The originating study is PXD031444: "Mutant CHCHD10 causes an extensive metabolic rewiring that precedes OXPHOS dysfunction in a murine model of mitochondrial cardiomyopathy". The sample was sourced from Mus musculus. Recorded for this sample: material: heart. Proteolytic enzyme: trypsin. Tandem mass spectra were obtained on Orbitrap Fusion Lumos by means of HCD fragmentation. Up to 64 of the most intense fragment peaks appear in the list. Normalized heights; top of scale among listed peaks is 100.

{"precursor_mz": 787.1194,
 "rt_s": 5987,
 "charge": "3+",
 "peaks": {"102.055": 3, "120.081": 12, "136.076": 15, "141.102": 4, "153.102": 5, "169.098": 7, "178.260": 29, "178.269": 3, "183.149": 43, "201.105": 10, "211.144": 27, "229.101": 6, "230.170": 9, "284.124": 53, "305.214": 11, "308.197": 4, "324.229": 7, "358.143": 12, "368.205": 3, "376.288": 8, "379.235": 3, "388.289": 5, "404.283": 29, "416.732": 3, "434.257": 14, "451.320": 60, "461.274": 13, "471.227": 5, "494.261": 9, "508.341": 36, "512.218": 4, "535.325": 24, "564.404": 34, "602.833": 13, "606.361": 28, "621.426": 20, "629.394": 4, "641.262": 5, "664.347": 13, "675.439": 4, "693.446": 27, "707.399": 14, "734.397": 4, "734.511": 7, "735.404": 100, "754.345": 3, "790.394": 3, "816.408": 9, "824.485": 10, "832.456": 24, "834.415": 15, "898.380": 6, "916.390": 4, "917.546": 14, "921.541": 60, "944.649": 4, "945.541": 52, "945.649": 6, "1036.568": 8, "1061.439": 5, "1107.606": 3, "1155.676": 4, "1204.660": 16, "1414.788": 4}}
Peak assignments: 451.320 is y_1 +K[TMTpro]; 564.404 is y_2 +L; 693.446 is y_3 +E; 824.485 is y_4 +M; 921.541 is y_5 +P; 461.274 is y_5(2+); 1036.568 is y_6 +D; 1107.606 is y_7 +A; 1204.660 is y_8 +P; 602.833 is y_8(2+); 1414.788 is y_10 +PL; 404.283 is b_1 +[TMTpro]-V; 535.325 is b_2 +M; 606.361 is b_3 +A; 735.404 is b_4 +E; 832.456 is b_5 +P; 945.541 is b_6 +I; 1155.676 is b_8 +PL; 675.439 is y_3-H2O; 376.288 is a_1; 917.546 is a_6; 141.102 is internal PA-CO; 169.098 is internal PA; 183.149 is internal PI-CO; 201.105 is internal PM-CO; 211.144 is internal PI; 229.101 is internal PM; 284.124 is internal PAD; 308.197 is internal PIP; 324.229 is internal IPL; 358.143 is internal PME; 379.235 is internal PLPA; 471.227 is internal PMEL; 494.261 is internal PLPAD; 512.218 is internal PADPM; 641.262 is internal PADPME; 102.055 is immonium E; 305.214 is intact tag
Best candidate: [TMTpro]-VMAEPIPLPADPMELK[TMTpro]
How sure: probable, 90%
Molecular formula: C95[13C]14H181N19[15N]4O29S2 | Theoretical neutral mass: 2358.3188 Da | Bond coverage: 14 of 15 | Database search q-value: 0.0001 | Protein match: Surfeit locus protein 1 (Surf1, P09925) | Position in protein: 105-120 | Neutral mass: 2358.336 Da | Order not fixed by the main ion series: P7-L8